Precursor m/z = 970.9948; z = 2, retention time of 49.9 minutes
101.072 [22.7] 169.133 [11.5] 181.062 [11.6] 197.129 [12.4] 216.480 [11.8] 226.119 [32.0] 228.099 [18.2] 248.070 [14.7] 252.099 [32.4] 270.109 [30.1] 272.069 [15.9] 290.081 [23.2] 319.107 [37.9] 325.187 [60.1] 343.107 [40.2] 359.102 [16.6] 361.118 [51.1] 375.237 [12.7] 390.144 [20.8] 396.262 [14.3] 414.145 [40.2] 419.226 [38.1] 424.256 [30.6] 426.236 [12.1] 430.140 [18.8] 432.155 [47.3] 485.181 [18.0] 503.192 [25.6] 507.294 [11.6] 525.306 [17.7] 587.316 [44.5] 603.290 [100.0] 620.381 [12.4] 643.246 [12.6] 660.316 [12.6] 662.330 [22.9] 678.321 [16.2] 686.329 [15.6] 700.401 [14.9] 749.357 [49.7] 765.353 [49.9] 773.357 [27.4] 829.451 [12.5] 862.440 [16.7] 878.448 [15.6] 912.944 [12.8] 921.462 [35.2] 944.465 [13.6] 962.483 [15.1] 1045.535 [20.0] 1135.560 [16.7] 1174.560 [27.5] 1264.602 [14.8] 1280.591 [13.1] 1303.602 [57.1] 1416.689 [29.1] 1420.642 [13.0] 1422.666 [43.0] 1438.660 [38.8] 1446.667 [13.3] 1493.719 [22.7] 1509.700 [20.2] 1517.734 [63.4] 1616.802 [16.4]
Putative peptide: VPQVTIEETDELPDTVR, firm, 99%
Formula: C83H137N21O32
Intensity explained: 34%
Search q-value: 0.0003
Neutral mass: 1939.975 Da
Residues the ladder does not order: E8-T9, P13-D14, T15-R17
Peak identities:
y13	1517.734
b3	325.187
y11	1303.602
y5	587.316
y16 2+	921.462
b4	424.256
y12	1416.689
y10	1174.560
immonium Q	101.072
b5	525.306
y14	1616.802
prec-NH3 2+	962.483
y6	700.401
a4	396.262
y8	944.465
y16-NH3 2+	912.944
y3	375.237
y7	829.451
b6-H2O	620.381
b2	197.129
int(PQVT)	426.236
b5-H2O	507.294
a2	169.133

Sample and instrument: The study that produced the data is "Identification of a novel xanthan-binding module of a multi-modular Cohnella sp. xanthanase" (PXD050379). Source organism: Cohnella sp. The sample: strain: 56 VKM B-36720; genome: JAZDQE000000000; material: culture supernatant (secretome); extract: in-gel tryptic digest. Proteins were digested with trypsin. Fragmentation by HCD; spectra measured on Q Exactive HF.